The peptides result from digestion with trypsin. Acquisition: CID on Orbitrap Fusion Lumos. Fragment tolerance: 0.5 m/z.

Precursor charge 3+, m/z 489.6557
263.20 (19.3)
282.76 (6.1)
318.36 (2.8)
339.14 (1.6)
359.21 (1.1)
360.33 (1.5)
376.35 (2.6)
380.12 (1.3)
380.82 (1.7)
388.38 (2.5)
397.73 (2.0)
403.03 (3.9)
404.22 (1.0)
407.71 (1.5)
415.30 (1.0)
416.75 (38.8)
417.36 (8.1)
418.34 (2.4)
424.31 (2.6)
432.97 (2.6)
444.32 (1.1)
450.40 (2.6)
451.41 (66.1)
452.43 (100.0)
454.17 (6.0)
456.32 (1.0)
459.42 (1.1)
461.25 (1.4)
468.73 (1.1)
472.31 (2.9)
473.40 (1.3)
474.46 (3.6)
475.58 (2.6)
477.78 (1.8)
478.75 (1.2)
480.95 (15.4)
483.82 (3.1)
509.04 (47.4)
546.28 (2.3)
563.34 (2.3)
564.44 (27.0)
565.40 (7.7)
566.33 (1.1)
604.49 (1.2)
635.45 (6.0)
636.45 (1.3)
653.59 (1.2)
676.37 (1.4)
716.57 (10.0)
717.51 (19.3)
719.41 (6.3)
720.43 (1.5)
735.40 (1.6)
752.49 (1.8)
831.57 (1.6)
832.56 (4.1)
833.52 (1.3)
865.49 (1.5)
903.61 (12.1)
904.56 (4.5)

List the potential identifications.
[+304.2071]-LFPGLAIK[+304.2071]
P(correct): 0.99
Could also be: nothing close

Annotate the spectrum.
282.76 (y2++), 318.36 (y3++), 416.75 (b5++), 418.34 (b1), 451.41 (y1), 509.04 (b7++), 564.44 (y2), 565.40 (b2), 566.33 (b2 M+1), 635.45 (y3), 636.45 (y3 M+1), 719.41 (b4), 720.43 (b4 M+1), 832.56 (b5), 833.52 (b5 M+1), 903.61 (b6), 904.56 (b6 M+1)

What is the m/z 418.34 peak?
It is b1 at m/z 418.34: the first residue (L), charge 1+.

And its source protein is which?
Kinesin-like protein KIF2C (KIF2C, Q99661), residues 11 to 18.

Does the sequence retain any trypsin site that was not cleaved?
No.

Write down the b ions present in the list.
b1, b2, b4, b5, b6 and b7.